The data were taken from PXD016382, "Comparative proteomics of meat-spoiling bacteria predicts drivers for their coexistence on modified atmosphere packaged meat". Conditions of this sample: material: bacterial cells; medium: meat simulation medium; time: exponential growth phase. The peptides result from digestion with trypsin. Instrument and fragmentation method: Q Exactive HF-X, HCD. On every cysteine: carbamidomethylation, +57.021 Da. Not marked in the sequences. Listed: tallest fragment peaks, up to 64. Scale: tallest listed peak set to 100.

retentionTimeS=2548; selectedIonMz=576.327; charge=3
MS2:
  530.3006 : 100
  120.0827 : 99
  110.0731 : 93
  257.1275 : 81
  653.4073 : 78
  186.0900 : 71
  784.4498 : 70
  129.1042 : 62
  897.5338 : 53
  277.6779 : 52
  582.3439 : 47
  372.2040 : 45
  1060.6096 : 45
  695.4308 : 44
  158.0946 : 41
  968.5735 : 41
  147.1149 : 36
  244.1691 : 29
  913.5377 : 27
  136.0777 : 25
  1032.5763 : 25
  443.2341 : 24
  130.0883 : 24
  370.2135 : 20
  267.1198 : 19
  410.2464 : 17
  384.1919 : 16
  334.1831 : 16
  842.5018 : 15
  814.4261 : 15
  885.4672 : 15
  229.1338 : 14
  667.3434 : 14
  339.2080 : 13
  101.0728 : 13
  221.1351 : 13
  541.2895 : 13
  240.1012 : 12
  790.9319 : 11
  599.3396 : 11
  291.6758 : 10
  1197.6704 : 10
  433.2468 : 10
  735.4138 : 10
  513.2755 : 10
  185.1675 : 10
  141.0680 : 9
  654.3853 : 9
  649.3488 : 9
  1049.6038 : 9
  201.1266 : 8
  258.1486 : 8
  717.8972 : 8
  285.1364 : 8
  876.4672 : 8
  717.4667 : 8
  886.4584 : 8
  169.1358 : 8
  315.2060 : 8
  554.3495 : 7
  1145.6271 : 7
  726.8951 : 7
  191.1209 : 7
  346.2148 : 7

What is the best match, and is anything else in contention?
* TRNPIIFAFHPSAQK [99%]

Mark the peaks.
101.0728 -> imm Q | 110.0731 -> imm H | 120.0827 -> imm F | 129.1042 -> y1-H2O | 130.0883 -> y1-NH3 | 147.1149 -> y1 | 258.1486 -> y2-NH3 | 285.1364 -> internal FH | 291.6758 -> b5^2+ | 334.1831 -> y6^2+ | 346.2148 -> y3 | 372.2040 -> b3 | 384.1919 -> internal PSAQ | 433.2468 -> y4 | 443.2341 -> y8^2+ | 513.2755 -> y5-NH3 | 530.3006 -> y5 | 554.3495 -> a5 | 582.3439 -> b5 | 599.3396 -> b10^2+ | 649.3488 -> y6-H2O | 695.4308 -> b6 | 717.8972 -> b13-H2O^2+ | 726.8951 -> b13^2+ | 735.4138 -> y13^2+ | 790.9319 -> b14^2+ | 814.4261 -> y7 | 842.5018 -> b7 | 885.4672 -> y8 | 913.5377 -> b8 | 1060.6096 -> b9 | 1145.6271 -> y10 | 1197.6704 -> b10